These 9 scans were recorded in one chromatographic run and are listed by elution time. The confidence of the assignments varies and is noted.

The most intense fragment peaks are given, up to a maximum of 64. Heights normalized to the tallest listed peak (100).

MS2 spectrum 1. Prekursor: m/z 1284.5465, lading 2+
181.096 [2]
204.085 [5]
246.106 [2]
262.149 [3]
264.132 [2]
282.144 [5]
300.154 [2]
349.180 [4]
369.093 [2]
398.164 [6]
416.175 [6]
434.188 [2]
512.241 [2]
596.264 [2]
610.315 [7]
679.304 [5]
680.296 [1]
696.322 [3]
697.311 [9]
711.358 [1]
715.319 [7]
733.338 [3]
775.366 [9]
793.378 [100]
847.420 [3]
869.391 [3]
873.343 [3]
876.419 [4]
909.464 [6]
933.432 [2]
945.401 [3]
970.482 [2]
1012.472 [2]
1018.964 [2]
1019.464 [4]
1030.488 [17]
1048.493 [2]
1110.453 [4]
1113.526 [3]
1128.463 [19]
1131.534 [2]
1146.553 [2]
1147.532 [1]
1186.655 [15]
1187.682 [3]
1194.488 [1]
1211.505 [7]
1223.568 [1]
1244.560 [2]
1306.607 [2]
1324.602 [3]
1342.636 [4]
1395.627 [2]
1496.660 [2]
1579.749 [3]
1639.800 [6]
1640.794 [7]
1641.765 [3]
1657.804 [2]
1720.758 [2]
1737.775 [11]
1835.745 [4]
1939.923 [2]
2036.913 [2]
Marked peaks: 262.149 y2 +SR, 349.180 y3 +S, 512.241 y4 +Y, 696.322 y6 +PS, 793.378 y7 +P, 1128.463 y10 +PGT[Phospho], 1835.745 y17, 246.106 b3 +SGT, 434.188 b5 +ST, 733.338 b8 +PTT, 679.304 y6-NH3, 775.366 y7-H2O, 876.419 y8-H3PO4, 933.432 y9-H3PO4, 1030.488 y10-H3PO4, 1110.453 y10-H2O, 1211.505 y11-H3PO4, 1395.627 y13-H3PO4, 1496.660 y14-H3PO4, 1737.775 y17-H3PO4, 2036.913 y20-H3PO4, 1018.964 y20-H3PO4++, 416.175 b5-H2O, 715.319 b8-H2O, 869.391 b10-H2O, 1342.636 b15-H3PO4, 264.132 internal PPS-H2O, 282.144 internal PPS, 300.154 internal TPT, 1019.464 y20-H3PO4++ M+1
Match: SGTSTPTTPGSTAIT[Phospho]PGT[Phospho]PPSYSSR - more likely than not, 80%; SGTSTPTTPGST[Phospho]AITPGT[Phospho]PPSYSSR - less likely, 10%
Too few site-determining ions to place the modification firmly.

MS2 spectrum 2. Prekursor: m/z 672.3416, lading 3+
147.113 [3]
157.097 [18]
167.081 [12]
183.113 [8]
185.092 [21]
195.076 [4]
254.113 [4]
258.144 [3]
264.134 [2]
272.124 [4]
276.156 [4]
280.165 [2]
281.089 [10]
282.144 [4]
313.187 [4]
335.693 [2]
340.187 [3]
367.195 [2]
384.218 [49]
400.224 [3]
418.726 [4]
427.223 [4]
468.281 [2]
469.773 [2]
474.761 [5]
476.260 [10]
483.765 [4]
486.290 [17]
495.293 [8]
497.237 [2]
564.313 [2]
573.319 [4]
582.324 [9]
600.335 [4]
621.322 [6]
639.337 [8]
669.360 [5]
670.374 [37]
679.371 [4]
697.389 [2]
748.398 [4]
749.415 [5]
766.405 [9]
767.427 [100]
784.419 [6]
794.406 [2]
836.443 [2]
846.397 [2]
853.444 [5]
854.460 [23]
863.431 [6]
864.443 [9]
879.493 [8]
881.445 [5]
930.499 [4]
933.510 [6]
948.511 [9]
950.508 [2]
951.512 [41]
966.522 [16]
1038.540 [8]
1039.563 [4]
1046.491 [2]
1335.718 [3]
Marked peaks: 147.113 y1 +K, 276.156 y2 +E, 486.290 y4 +PL, 573.319 y5 +S, 670.374 y6 +P, 335.693 y6++, 767.427 y7 +P, 384.218 y7++, 854.460 y8 +S, 951.512 y9 +P, 476.260 y9++, 1038.540 y10 +S, 1335.718 y13 +PSL, 281.089 b2 +LS[Phospho], 258.144 y2-H2O, 468.281 y4-H2O, 749.415 y7-H2O, 836.443 y8-H2O, 418.726 y8-H2O++, 933.510 y9-H2O, 183.113 b2-H3PO4, 280.165 b3-H3PO4, 367.195 b4-H3PO4, 495.293 b5-H3PO4, 582.324 b6-H3PO4, 679.371 b7-H3PO4, 340.187 b7-H3PO4++, 766.405 b8-H3PO4, 879.493 b9-H3PO4, 966.522 b10-H3PO4, 1046.491 b10-H2O, 483.765 b10-H3PO4++, 157.097 internal PS-CO, 167.081 internal PS-H2O, 185.092 internal PS, 254.113 internal SPS-H2O, 264.134 internal PSP-H2O, 272.124 internal SPS, 282.144 internal PSP, 313.187 internal PSK, 621.322 internal PPSPLE
Match: LS[Phospho]PSKSPSLSPSPPSPLEK - highly likely, 95%
Modifications: phosphorylation on S2 | Elemental formula: C86H144N21O32P | Bonds covered: 11 of 18 | Residues the ladder does not order: L1-S2, P3-S6, P7-L9, P16-L17

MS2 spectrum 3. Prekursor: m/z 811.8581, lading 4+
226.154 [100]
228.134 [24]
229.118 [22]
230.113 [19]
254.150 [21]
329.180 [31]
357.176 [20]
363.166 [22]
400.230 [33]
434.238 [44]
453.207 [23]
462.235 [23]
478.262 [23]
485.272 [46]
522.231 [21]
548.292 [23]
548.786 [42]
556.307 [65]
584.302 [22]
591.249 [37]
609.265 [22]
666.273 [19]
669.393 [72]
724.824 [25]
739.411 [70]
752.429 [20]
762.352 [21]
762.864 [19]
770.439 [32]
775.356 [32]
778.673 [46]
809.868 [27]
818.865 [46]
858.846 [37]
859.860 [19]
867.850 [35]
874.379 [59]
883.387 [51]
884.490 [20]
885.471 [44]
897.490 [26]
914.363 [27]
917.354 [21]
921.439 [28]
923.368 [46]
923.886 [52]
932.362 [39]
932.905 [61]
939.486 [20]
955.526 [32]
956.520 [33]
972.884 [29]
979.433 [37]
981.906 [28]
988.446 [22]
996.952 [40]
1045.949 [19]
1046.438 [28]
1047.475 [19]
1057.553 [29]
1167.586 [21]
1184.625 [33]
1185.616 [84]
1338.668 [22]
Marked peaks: 453.207 y3 +YDR, 329.180 b3 +KAE, 485.272 b5 +GV, 556.307 b6 +A, 669.393 b7 +L, 770.439 b8 +T, 884.490 b9 +N, 955.526 b10 +A, 478.262 b10++, 1184.625 b13 +TGA, 522.231 y4-H3PO4, 609.265 y5-H3PO4, 666.273 y12-H3PO4++, 867.850 y16-H3PO4++, 981.906 y18-H3PO4++, 1045.949 y20-H3PO4++, 752.429 b8-H2O, 434.238 b9-NH3++, 548.292 b12-H2O++, 548.786 b12-NH3++, 1167.586 b13-NH3, 584.302 b13-NH3++, 228.134 internal GVA, 230.113 internal ATG, 357.176 internal AEGV
Match: KAEGVALTNATGAVESTSQAGDRGS[Phospho]VSS[Phospho]YDR - more likely than not, 65%; KAEGVALTNATGAVESTSQAGDRGS[Phospho]VS[Phospho]SYDR - less likely, 10%; KAEGVALTNATGAVESTS[Phospho]QAGDRGSVSS[Phospho]YDR - less likely, 5%; KAEGVALTNATGAVES[Phospho]TSQAGDRGSVSS[Phospho]YDR - less likely, 5%
Too few site-determining ions to place the modification firmly.

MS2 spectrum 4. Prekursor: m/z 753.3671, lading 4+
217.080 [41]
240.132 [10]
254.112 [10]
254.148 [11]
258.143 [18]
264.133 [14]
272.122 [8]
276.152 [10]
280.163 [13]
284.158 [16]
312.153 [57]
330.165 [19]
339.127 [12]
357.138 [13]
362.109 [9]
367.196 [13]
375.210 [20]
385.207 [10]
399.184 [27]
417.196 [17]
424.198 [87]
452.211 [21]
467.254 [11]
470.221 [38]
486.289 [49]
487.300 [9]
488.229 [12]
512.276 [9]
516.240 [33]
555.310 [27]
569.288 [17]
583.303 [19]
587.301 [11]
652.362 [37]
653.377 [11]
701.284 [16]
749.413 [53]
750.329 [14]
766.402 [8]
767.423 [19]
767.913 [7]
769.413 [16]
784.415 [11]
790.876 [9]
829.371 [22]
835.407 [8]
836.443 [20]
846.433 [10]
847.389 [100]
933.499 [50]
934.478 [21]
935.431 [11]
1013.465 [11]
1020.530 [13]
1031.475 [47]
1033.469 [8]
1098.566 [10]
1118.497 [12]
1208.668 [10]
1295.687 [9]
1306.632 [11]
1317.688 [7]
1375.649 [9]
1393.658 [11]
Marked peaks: 276.152 y2 +EK, 486.289 y4 +PL, 750.329 y6 +PS[Phospho], 847.389 y7 +P, 424.198 y7++, 1031.475 y9 +PS, 516.240 y9++, 1118.497 y10 +S, 217.080 b2 +DT, 330.165 b3 +I, 417.196 b4 +S, 488.229 b5 +A, 587.301 b6 +V, 258.143 y2-H2O, 555.310 y5-H3PO4, 652.362 y6-H3PO4, 749.413 y7-H3PO4, 829.371 y7-H2O, 375.210 y7-H3PO4++, 836.443 y8-H3PO4, 933.499 y9-H3PO4, 1013.465 y9-H2O, 467.254 y9-H3PO4++, 1020.530 y10-H3PO4, 1317.688 y13-H3PO4, 312.153 b3-H2O, 399.184 b4-H2O, 470.221 b5-H2O, 569.288 b6-H2O, 1098.566 b12-H3PO4, 254.112 internal SPS-H2O, 272.122 internal SPS, 362.109 internal PPS[Phospho], 385.207 internal SPSL, 701.284 internal PPS[Phospho]PLE
Match: DTISAVSGGKLS[Phospho]PSKSPSLSPSPPS[Phospho]PLEK - about even, 60%; DTISAVSGGKLSPSKS[Phospho]PSLSPSPPS[Phospho]PLEK - less likely, 20%; DTISAVSGGKLSPS[Phospho]KSPSLSPSPPS[Phospho]PLEK - less likely, 5%; DTISAVS[Phospho]GGKLSPSKSPSLSPSPPS[Phospho]PLEK - less likely, 5%
Too few site-determining ions to place the modification firmly.

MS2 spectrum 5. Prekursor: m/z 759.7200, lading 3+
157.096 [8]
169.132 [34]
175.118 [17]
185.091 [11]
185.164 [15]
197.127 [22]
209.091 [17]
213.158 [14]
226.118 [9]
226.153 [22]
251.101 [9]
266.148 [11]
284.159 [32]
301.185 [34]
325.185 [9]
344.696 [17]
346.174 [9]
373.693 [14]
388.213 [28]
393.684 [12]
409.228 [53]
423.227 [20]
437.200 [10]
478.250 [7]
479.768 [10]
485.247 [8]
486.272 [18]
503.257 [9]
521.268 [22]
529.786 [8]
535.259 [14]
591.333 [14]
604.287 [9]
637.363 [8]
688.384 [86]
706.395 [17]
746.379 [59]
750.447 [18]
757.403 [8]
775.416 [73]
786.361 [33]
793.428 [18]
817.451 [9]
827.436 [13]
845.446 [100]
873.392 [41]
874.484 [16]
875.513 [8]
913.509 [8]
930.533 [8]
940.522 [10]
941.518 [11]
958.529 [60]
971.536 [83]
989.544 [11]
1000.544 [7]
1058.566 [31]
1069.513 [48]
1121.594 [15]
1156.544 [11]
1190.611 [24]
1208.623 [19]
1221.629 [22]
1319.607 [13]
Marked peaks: 175.118 y1 +R, 409.228 y3 +PH, 786.361 y6 +PLS[Phospho], 393.684 y6++, 873.392 y7 +S, 437.200 y7++, 1069.513 y9 +PV, 535.259 y9++, 1156.544 y10 +S, 1319.607 y11 +Y, 209.091 b2 +[Gln->pyro-Glu]-QP, 521.268 b5 +PKS, 746.379 b7 +PQ, 373.693 b7++, 845.446 b8 +V, 423.227 b8++, 958.529 b9 +L, 479.768 b9++, 1121.594 b10 +Y, 1208.623 b11 +S, 478.250 y4-H3PO4, 591.333 y5-H3PO4, 688.384 y6-H3PO4, 344.696 y6-H3PO4++, 775.416 y7-H3PO4, 388.213 y7-H3PO4++, 874.484 y8-H3PO4, 971.536 y9-H3PO4, 486.272 y9-H3PO4++, 1058.566 y10-H3PO4, 529.786 y10-H3PO4++, 1221.629 y11-H3PO4, 503.257 b5-H2O, 827.436 b8-H2O, 940.522 b9-H2O, 1190.611 b11-H2O, 817.451 a8, 930.533 a9, 157.096 internal SP-CO, 169.132 internal PV-CO, 185.091 internal SP, 185.164 internal VL-CO, 197.127 internal PV, 213.158 internal VL, 226.118 internal PQ, 226.153 internal PK, 251.101 internal YS, 266.148 internal SPV-H2O, 284.159 internal SPV, 325.185 internal PQV, 637.363 internal PKSPQV, 941.518 b9-H2O M+1
Match: [Gln->pyro-Glu]-QPPKSPQVLYSPVSPLS[Phospho]PHR - almost certain, 99%
Modifications: cyclisation to pyroglutamate on the N-terminus and phosphorylation on S17 | Elemental formula: C101H158N27O31P | Bonds covered: 11 of 19 | Residues the ladder does not order: Q1-P2, P3-S5, P6-Q7, P12-V13, P15-S17, P18-H19

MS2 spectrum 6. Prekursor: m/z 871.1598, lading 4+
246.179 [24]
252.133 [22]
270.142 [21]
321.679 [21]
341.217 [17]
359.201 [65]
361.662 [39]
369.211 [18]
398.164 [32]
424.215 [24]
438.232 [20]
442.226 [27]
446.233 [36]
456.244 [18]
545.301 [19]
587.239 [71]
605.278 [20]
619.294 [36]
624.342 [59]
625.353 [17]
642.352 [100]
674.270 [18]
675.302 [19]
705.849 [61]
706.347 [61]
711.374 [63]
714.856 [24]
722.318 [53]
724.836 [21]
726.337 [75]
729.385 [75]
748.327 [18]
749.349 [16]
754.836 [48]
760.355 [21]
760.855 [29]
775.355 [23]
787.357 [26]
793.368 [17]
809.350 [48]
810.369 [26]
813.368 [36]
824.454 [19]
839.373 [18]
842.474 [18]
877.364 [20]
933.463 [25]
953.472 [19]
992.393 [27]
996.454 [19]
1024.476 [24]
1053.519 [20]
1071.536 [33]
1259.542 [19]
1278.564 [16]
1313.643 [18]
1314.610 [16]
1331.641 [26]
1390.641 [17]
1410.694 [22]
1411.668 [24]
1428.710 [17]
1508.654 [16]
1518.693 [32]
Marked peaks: 359.201 y3 +PSR, 446.233 y4 +S, 545.301 y5 +V, 642.352 y6 +P, 321.679 y6++, 809.350 y7 +S[Phospho], 1508.654 y14, 754.836 y14++, 442.226 b5, 793.368 b8 +YTS, 1390.641 b14, 1518.693 b15 +Q, 624.342 y6-H2O, 711.374 y7-H3PO4, 824.454 y8-H3PO4, 1053.519 y11-H3PO4, 1313.643 y13-H3PO4, 1410.694 y14-H3PO4, 705.849 y14-H3PO4++, 839.373 y16-NH3++, 933.463 y19-H3PO4++, 424.215 b5-H2O, 775.355 b8-H2O, 1259.542 b13-H2O, 252.133 internal PTA-H2O, 270.142 internal PTA, 369.211 internal PTAV, 398.164 internal PGQD, 456.244 internal PTAVS, 587.239 internal PPYGGD, 706.347 y14-H3PO4++ M+1
Match: SSPGLYTSPGQDSLQPTAVSPPYGGDIS[Phospho]PVSPSR - more likely than not, 80%

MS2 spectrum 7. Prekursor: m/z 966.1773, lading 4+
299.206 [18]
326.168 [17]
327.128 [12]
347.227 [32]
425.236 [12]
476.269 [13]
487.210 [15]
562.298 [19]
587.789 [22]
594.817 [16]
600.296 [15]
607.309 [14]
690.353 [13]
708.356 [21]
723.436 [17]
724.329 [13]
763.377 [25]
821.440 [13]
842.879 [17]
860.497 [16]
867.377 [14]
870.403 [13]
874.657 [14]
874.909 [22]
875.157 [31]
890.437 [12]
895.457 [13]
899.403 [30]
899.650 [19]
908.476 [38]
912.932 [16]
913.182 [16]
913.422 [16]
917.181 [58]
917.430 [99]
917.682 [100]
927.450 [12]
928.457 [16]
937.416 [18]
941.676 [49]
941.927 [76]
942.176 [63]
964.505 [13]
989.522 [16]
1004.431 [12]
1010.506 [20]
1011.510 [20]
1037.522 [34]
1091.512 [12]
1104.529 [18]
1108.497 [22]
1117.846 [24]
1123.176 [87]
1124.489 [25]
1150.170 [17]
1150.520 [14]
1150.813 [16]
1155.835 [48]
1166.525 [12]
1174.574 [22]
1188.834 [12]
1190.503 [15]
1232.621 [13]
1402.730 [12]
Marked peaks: 347.227 y3 +SLK, 476.269 y4 +E, 607.309 y5 +M, 708.356 y6 +T, 821.440 y7 +L, 908.476 y8 +S, 1037.522 y9 +E, 1174.574 y10 +H, 587.789 y10++, 724.329 y13++ +SGE, 299.206 b3 +VAK, 723.436 b7, 860.497 b8 +H, 594.817 b11++ +QEA, 1402.730 b13 +VD, 690.353 y6-H2O, 941.676 precursor-H3PO4++++, 326.168 internal PDL, 425.236 internal PDLV, 562.298 internal PDLVH, 941.927 precursor-H3PO4++++ M+1, 942.176 precursor-H3PO4++++ M+2
Match: VAKPDLVHQEAVDKEES[Phospho]YES[Phospho]SGEHESLTMESLK - less likely, 30%; VAKPDLVHQEAVDKEESYES[Phospho]S[Phospho]GEHESLTMESLK - less likely, 15%; VAKPDLVHQEAVDKEES[Phospho]Y[Phospho]ESSGEHESLTMESLK - less likely, 15%; VAKPDLVHQEAVDKEES[Phospho]YESS[Phospho]GEHESLTMESLK - less likely, 10%
Too few site-determining ions to place the modification firmly.

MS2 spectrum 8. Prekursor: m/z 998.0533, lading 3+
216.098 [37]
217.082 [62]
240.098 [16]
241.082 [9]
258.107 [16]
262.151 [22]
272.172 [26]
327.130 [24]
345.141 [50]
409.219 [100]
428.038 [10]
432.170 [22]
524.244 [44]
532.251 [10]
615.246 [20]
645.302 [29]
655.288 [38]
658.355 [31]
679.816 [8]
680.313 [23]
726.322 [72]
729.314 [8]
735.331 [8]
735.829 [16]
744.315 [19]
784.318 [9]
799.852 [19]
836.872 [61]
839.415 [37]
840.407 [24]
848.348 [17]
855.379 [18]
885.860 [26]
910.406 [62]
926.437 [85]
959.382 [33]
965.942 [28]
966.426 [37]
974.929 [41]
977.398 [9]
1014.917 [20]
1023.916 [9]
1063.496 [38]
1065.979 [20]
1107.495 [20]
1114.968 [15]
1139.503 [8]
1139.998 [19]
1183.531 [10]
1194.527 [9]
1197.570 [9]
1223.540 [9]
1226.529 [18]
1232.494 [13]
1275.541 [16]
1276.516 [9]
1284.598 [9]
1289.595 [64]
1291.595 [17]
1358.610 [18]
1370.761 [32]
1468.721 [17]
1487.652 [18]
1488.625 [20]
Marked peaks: 262.151 y2 +SR, 409.219 y3 +F, 524.244 y4 +D, 655.288 y5 +M, 726.322 y6 +A, 839.415 y7 +L, 926.437 y8 +S, 1063.496 y9 +H, 532.251 y9++, 1289.595 y11 +PE, 645.302 y11++, 885.860 y15++, 959.382 y16++ +F, 1023.916 y17++ +E, 217.082 b2 +SE, 345.141 b3 +Q, 432.170 b4 +S, 1358.610 y12-H3PO4, 679.816 y12-H3PO4++, 1487.652 y13-H3PO4, 784.318 y13-H2O++, 836.872 y15-H3PO4++, 910.406 y16-H3PO4++, 974.929 y17-H3PO4++, 1014.917 y17-H2O++, 1114.968 y19-H3PO4++, 327.130 b3-H2O, 848.348 b8-H3PO4, 977.398 b9-H3PO4, 216.098 internal QS, 240.098 internal EQ-H2O, 258.107 internal EQ
Match: SEQSSM[Oxidation]S[Phospho]IEFGQES[Phospho]PEHSLAMDFSR - highly likely, 95%; SEQSS[Phospho]M[Oxidation]SIEFGQES[Phospho]PEHSLAMDFSR - less likely, 5%
Too few site-determining ions to place the modification firmly.
Modifications: oxidation on M6, phosphorylation on S7 and phosphorylation on S14 | Elemental formula: C117H180N32O52P2S2 | Bonds covered: 15 of 24 | Residues the ladder does not order: S1-E2, S5-I8, G11-S14, P15-E16, S24-R25

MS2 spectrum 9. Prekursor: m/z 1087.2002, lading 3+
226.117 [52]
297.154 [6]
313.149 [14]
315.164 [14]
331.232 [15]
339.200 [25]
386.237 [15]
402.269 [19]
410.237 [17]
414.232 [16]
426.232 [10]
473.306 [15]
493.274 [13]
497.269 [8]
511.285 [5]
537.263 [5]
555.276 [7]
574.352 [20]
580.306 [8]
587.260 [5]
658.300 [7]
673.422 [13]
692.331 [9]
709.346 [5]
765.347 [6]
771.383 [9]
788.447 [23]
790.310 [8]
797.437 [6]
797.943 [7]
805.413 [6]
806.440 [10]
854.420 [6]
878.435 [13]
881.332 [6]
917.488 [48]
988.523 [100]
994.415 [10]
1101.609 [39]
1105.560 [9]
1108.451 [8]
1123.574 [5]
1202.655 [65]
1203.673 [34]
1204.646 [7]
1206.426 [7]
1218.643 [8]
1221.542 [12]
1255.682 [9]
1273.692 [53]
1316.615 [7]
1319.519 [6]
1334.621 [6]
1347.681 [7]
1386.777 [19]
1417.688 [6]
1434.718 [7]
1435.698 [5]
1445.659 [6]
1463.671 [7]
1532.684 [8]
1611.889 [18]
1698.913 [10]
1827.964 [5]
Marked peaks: 331.232 y3 +LAK, 402.269 y4 +A, 473.306 y5 +A, 574.352 y6 +T, 673.422 y7 +V, 788.447 y8 +D, 917.488 y9 +E, 988.523 y10 +A, 1101.609 y11 +L, 1202.655 y12 +T, 1273.692 y13 +A, 1386.777 y14 +L, 1611.889 y16 +PQ, 806.440 y16++, 1698.913 y17 +S, 1827.964 y18 +E, 315.164 b3 +LSN, 414.232 b4 +V, 1206.426 b11, 1319.519 b12 +L, 1255.682 y13-H2O, 797.437 y16-H2O++, 297.154 b3-H2O, 881.332 b9-H3PO4, 994.415 b10-H3PO4, 1108.451 b11-H3PO4, 1221.542 b12-H3PO4, 1334.621 b13-H3PO4, 1463.671 b14-H3PO4, 386.237 a4, 226.117 internal PQ, 313.149 internal SPQ, 339.200 internal PQL, 410.237 internal PQLA, 426.232 internal SPQL, 511.285 internal PQLAT, 797.943 y16-H2O++ M+1
Match: LSNVSS[Phospho]SGS[Phospho]INLLESPQLATLAEDVTAALAK - less likely, 25%; LSNVSSS[Phospho]GS[Phospho]INLLESPQLATLAEDVTAALAK - less likely, 20%; LSNVSS[Phospho]S[Phospho]GSINLLESPQLATLAEDVTAALAK - less likely, 20%; LSNVS[Phospho]SSGS[Phospho]INLLESPQLATLAEDVTAALAK - less likely, 10%
Too few site-determining ions to place the modification firmly.

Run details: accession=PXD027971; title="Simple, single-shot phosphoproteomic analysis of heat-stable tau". Species in the dataset: Macaca mulatta and Rattus norvegicus. The digesting enzyme was trypsin. The instrument in this experiment was Q Exactive.